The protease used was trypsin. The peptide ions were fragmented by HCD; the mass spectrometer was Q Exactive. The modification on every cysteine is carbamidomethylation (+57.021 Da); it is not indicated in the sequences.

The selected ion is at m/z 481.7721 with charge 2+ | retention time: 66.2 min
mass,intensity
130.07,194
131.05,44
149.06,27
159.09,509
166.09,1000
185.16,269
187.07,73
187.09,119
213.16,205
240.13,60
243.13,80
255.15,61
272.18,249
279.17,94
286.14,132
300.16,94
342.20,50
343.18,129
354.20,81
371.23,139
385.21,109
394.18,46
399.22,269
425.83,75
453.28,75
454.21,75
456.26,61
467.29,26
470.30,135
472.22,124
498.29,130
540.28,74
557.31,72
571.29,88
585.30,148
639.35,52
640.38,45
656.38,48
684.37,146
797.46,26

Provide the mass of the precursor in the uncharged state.
Computed: 961.530 Da. Method: (m/z − 1.00728) × 2.

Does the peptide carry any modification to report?
None.

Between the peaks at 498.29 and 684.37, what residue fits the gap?
Gap of 186.08 observed, consistent with residue mass 186.08 for tryptophan (W).

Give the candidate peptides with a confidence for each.
VLEGVWIF
Estimated confidence: 0.99
Lower-ranked matches: nothing close

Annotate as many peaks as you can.
mz,ion
159.09,W immonium
166.09,y1
185.16,a2
187.07,int EG
213.16,b2
243.13,int LE
279.17,y2
286.14,int EGV
300.16,int LEG
342.20,b3
343.18,int GVW
371.23,a4
399.22,b4
456.26,int GVWI
470.30,a5
472.22,int EGVW
498.29,b5
656.38,a6
684.37,b6
797.46,b7